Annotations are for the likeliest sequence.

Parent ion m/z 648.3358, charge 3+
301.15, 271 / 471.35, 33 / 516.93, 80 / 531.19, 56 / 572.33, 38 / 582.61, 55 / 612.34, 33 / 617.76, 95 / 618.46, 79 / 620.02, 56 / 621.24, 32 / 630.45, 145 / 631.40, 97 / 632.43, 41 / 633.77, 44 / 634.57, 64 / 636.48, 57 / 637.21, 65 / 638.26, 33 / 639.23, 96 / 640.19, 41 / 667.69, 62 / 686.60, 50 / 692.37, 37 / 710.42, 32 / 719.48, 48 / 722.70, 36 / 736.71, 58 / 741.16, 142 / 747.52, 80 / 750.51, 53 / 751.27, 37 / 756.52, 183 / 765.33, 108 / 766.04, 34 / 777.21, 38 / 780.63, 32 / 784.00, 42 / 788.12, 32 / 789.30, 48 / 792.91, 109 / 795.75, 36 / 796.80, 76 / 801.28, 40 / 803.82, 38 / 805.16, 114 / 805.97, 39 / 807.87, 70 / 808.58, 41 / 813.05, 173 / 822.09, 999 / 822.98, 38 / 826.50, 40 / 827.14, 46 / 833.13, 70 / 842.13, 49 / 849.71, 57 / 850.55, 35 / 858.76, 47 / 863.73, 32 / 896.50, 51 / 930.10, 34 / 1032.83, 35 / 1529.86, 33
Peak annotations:
301.15	y3
471.35	y5
572.33	y6
719.48	y7
617.76	y12 2+
842.13	y16 2+
710.42	b6
896.50	b8
1529.86	b14
765.33	b14 2+
822.09	b15 2+
692.37	b6-H2O
756.52	b14-H2O 2+
813.05	b15-H2O 2+
What it could be: {"FLSQSFSVAEQFTGIPGK": 0.90}
Modifications: none
Formula: C90H135N21O27
Precursor mass error: +1.0 ppm
Matched intensity: 43%
Bond coverage: 8 of 17
Organism: Butyrivibrio fibrisolvens
Observed mass: 1941.986 Da

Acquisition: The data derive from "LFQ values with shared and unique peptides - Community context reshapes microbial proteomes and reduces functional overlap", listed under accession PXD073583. Experimental condition: medium: YCFA medium. Digest: trypsin. MS/MS fragmentation: CID. The fragment scans are low resolution (about ±0.5 m/z).